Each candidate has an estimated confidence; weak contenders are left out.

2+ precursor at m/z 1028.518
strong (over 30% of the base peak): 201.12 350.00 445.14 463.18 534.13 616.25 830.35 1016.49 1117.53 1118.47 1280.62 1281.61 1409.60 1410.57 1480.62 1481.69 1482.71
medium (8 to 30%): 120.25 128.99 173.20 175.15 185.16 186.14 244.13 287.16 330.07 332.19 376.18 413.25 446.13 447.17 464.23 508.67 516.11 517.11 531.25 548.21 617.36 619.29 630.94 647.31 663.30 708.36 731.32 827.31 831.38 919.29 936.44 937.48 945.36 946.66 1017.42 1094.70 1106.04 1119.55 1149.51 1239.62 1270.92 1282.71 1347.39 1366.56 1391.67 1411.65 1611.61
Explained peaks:
175.15,y1
616.25,y6
731.32,y7
830.35,y8
945.36,y9
1016.49,y10
508.67,y10 2+
1117.53,y11
1280.62,y12
1409.60,y13
1480.62,y14
201.12,b2
463.18,b4
647.31,b6
1391.67,y13-H2O
330.07,b3-H2O
445.14,b4-H2O
548.21,a5
619.29,a6
464.23,b4 iso1
617.36,y6 iso1
831.38,y8 iso1
1017.42,y10 iso1
1118.47,y11 iso1
1281.61,y12 iso1
Best hit: ISFDLAEYTADVDGLGTLR 99%
Modified residues: none | Chemical formula: C91H142N22O32 | Calculated mass: 2055.0161 Da | Share of listed intensity explained: 54% | Cleavages seen: 12 of 18 | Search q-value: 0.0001 | Residues whose order the peaks leave open: I1-S2, F3-D4, G14-L18

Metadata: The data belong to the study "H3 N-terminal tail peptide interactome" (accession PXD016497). The origin of the sample is Xenopus laevis. Experimental condition: material: egg extract; extract: biotinylated H3.3 N-terminal tail peptide pull-down, streptavidin beads. Protease for the digest: trypsin. Acquired on Orbitrap Fusion with HCD. The fragment scans are low resolution (about ±0.5 m/z).